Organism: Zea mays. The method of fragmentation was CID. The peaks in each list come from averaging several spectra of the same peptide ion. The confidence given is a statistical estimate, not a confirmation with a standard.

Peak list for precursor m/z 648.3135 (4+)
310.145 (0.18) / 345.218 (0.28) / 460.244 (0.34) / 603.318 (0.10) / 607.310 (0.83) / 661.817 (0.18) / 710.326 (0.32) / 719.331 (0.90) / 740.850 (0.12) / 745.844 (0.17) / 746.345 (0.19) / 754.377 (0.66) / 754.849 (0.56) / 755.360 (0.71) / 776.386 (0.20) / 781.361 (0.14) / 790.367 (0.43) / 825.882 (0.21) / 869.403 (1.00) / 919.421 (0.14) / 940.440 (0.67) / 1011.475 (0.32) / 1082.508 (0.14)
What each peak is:
345.218	y(3)+
460.244	y(4)+
607.310	y(5)+
754.377	y(6)+
869.403	y(7)+
940.440	y(8)+
1011.475	y(9)+
1082.508	y(10)+
310.145	b(3)+
661.817	b(12)++
719.331	b(13)++
754.849	b(14)++
790.367	b(15)++
825.882	b(16)++
603.318	b(6)-H2O+
710.326	b(13)-H2O++
745.844	b(14)-H2O++
781.361	b(15)-H2O++
746.345	b(14)-H2O++ M+1
755.360	b(14)++ M+1
Hits:
#1 AHTPTIHLYSSNDAAAADFFDLGR, probability 0.90
Modifications: none; Molecular formula: C115H168N32O37; Theoretical neutral mass: 2589.2248 Da; Cleavages seen: 11 of 23